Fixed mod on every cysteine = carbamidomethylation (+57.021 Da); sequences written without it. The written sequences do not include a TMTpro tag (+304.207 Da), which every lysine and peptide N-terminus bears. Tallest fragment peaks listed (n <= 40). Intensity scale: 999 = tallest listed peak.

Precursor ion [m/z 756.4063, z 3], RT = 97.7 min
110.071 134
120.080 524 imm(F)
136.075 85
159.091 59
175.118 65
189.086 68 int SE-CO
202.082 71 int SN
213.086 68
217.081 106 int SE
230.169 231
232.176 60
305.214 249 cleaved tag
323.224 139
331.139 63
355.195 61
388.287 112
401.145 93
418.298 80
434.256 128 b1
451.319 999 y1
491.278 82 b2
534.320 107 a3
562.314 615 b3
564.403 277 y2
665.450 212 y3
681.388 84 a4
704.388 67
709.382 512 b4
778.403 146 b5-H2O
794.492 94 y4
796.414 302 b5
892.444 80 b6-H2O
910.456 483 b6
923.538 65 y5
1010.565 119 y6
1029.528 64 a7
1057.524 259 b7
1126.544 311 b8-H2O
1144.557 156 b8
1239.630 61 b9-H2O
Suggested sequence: EGAFSNFSISEETIK - 0.99
Modifications: only the fixed ones
Explained intensity: 82%
Bond coverage: 14 of 14
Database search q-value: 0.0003
Order not shown by the fragments: none

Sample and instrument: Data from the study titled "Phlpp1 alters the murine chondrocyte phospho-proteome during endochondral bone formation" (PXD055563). Organism(s): Mus musculus. Cell lysis in SDS/TEAB, S-trap trypsin digestion, TMTpro labelling, basic pH fractionation into 12 concatenated fractions; part analysed as total proteome, rest Fe-NTA phosphopeptide enriched; nanoLC C18 120 min gradient, Orbitrap Eclipse DDA. Sample details: material: chondrocytes; extract: total protein (unenriched); fraction: 02. Digestion of the proteins employed trypsin.